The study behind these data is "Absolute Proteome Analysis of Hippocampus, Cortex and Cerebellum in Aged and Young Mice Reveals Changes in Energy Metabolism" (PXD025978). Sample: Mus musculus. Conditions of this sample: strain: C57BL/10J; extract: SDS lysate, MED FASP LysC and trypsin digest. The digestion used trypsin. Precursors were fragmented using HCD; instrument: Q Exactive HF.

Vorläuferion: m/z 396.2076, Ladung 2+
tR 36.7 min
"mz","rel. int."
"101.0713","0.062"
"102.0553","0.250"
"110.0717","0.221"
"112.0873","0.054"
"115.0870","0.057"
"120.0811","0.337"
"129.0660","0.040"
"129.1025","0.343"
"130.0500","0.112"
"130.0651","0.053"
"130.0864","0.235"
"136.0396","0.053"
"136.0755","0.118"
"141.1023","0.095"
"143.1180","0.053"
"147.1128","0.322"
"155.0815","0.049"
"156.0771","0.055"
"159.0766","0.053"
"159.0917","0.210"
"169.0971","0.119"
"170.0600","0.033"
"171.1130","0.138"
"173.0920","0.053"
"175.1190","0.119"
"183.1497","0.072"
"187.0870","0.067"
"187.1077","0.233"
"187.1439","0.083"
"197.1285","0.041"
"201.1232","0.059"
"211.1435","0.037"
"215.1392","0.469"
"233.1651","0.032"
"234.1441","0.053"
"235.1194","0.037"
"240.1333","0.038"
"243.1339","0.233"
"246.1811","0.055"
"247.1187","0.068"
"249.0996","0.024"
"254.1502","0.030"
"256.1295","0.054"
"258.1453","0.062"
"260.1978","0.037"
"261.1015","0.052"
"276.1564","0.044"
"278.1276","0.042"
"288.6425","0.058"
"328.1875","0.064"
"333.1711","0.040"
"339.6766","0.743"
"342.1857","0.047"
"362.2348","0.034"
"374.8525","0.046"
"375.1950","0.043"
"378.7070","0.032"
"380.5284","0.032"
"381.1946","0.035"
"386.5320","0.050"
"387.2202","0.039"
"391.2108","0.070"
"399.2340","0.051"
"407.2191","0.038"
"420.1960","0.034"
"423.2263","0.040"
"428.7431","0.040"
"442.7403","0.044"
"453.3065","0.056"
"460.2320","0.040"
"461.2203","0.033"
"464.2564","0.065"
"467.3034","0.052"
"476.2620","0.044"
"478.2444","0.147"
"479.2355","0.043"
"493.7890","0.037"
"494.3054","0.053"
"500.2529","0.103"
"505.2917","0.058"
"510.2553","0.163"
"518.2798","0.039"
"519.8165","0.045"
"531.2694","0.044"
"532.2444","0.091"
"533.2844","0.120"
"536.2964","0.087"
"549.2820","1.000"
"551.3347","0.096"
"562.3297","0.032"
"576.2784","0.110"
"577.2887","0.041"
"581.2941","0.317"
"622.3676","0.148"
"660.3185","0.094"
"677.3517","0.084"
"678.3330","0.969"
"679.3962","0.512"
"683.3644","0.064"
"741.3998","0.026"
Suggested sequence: IEASLCR, 0.99
Mass error: -0.1 ppm | Matched intensity: 23% | Backbone bonds with an ion: 5 of 6 | From protein: Guanine nucleotide-binding protein G(I)/G(S)/G(O) subunit gamma-3 (Gng3, P63216) | Protein's organism: Mus musculus | Precursor neutral mass: 790.401 Da
Peak annotations: imm. E 102.0553, imm. R-NH3 112.0873, y1 175.1190, a2 215.1392, b2 243.1339, y2-NH3 261.1015, y2 278.1276, y3 391.2108, y4-H2O 460.2320, y4-NH3 461.2203, y4 478.2444, y5-H2O 531.2694, y5 549.2820, y6-H2O 660.3185